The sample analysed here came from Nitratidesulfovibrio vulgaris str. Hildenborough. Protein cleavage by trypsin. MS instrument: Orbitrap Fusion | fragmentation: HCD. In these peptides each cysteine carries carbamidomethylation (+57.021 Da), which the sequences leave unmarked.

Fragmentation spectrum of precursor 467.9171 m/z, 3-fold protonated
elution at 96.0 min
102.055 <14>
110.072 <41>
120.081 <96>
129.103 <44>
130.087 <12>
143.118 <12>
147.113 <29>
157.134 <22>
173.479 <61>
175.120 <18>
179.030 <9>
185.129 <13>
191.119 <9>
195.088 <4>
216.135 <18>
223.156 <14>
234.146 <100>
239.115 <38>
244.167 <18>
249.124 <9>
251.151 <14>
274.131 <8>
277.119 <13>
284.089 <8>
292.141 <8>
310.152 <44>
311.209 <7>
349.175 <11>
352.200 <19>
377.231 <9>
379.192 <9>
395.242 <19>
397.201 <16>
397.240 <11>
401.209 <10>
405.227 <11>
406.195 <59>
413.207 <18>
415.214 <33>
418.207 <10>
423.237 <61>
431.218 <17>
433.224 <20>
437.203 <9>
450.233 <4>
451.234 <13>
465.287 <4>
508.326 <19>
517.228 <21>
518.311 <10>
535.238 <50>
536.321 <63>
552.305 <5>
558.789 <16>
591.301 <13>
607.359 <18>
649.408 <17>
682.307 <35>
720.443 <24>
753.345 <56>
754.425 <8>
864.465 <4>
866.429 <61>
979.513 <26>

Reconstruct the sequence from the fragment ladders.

The precursor sits at m/z 467.9171 with charge 3+, so the neutral mass is 1400.729 Da.

Start at 19.018 (water plus a proton) and follow the y series from the C-terminus:
y1 147.113: +128.095 = K
y2 234.146: +87.033 = S
y3 349.175: +115.029 = D
y4 406.195: +57.020 = G
y5 535.238: +129.043 = E
y6 682.307: +147.069 = F
y7 753.345: +71.038 = A
y8 866.429: +113.084 = L/I
y9 979.513: +113.084 = L/I
Gap from the last y ion to MH+: 422.22 = a gap (residues unknown)

b series | from N-terminus | start H+ (1.007):
b2 185.129: +184.122 = a gap that could be A + L/I
b4 423.237: +238.108 = a gap that could be H + T
b5 536.321: +113.084 = L/I
b6 649.408: +113.087 = L/I
b7 720.443: +71.035 = A

The steps fix [gap 184.122][gap 238.108]LLAFEGDSK, where a mass stands for residues that they leave open. L stands for leucine or isoleucine, which have the same mass.

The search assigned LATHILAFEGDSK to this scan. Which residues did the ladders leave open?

184.122: LA, 184.121 by calculation
238.108: TH, 238.107 by calculation
Peptide mass: 1400.730 Da (calculated).

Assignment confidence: 0.99
Fragment annotation: 102.055 imm(E), 110.072 imm(H), 120.081 imm(F), 129.103 y(1)-H2O, 130.087 y(1)-NH3, 147.113 y(1), 157.134 a(2), 185.129 b(2), 195.088 y(4)-NH3²⁺, 216.135 y(2)-H2O, 223.156 int HI-CO, 234.146 y(2), 239.115 int TH, 249.124 int FE-CO, 251.151 int HI, 277.119 int FE, 292.141 int ATH-H2O, 310.152 int ATH, 349.175 y(3), 352.200 int THI, 395.242 a(4), 405.227 b(4)-H2O, 406.195 y(4), 423.237 b(4), 465.287 int THIL, 508.326 a(5), 517.228 y(5)-H2O, 518.311 b(5)-H2O, 535.238 y(5), 536.321 b(5), 558.789 y(10)²⁺, 649.408 b(6), 682.307 y(6), 720.443 b(7), 753.345 y(7), 866.429 y(8), 979.513 y(9)